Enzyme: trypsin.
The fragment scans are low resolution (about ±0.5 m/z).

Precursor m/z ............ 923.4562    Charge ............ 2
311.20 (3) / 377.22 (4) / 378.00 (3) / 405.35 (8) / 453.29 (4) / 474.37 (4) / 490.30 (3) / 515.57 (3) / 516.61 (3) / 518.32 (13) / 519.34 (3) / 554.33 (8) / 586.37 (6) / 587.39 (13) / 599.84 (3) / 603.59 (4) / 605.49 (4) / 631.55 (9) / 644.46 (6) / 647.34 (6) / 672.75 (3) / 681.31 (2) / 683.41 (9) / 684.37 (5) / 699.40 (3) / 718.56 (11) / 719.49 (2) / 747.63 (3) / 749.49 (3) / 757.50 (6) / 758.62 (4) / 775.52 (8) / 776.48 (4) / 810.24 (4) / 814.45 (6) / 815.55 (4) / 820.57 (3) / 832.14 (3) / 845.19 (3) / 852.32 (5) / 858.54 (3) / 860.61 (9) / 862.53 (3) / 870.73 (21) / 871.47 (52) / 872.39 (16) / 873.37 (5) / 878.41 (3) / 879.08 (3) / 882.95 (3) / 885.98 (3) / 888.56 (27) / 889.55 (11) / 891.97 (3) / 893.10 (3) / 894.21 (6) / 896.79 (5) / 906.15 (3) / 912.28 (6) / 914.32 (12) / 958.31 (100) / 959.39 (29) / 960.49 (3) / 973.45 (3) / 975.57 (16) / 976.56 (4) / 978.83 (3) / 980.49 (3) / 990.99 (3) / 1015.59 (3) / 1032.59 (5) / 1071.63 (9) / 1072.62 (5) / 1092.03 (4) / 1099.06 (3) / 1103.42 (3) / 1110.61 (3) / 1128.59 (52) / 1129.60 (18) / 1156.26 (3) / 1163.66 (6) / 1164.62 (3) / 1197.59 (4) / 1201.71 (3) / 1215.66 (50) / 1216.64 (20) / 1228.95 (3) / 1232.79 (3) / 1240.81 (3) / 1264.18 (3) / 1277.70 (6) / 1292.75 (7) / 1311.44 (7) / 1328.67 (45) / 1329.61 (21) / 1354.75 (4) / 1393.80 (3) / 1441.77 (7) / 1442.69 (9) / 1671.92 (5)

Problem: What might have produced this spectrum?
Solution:
#1 ALGYILSGISGMETYDR, probability 99%

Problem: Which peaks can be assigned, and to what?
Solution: 377.22 (a4) | 405.35 (b4) | 453.29 (y3) | 490.30 (a5) | 518.32 (b5) | 519.34 (b5 M+1) | 554.33 (y4) | 631.55 (b6) | 683.41 (y5) | 718.56 (b7) | 719.49 (b7 M+1) | 757.50 (b8-H2O) | 775.52 (b8) | 776.48 (b8 M+1) | 814.45 (y6) | 815.55 (y6 M+1) | 860.61 (a9) | 870.73 (b9-H2O) | 871.47 (y7) | 872.39 (y7 M+1) | 888.56 (b9) | 889.55 (b9 M+1) | 914.32 (precursor-H2O(2+)) | 958.31 (y8) | 959.39 (y8 M+1) | 975.57 (b10) | 976.56 (b10 M+1) | 1032.59 (b11) | 1071.63 (y9) | 1072.62 (y9 M+1) | 1110.61 (y10-H2O) | 1128.59 (y10) | 1129.60 (y10 M+1) | 1163.66 (b12) | 1164.62 (b12 M+1) | 1197.59 (y11-H2O) | 1215.66 (y11) | 1216.64 (y11 M+1) | 1292.75 (b13) | 1328.67 (y12) | 1329.61 (y12 M+1) | 1393.80 (b14) | 1441.77 (y13) | 1671.92 (b16)

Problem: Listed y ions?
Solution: y3, y4, y5, y6, y7, y8, y9, y10, y11, y12 and y13.

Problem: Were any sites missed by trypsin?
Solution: Missed cleavages: none.

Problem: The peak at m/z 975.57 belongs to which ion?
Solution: Ion b10 is the peak at m/z 975.57: the first 10 residues (ALGYILSGIS), charge 1+.

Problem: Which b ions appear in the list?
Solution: b4, b5, b6, b7, b8, b9, b10, b11, b12, b13, b14 and b16.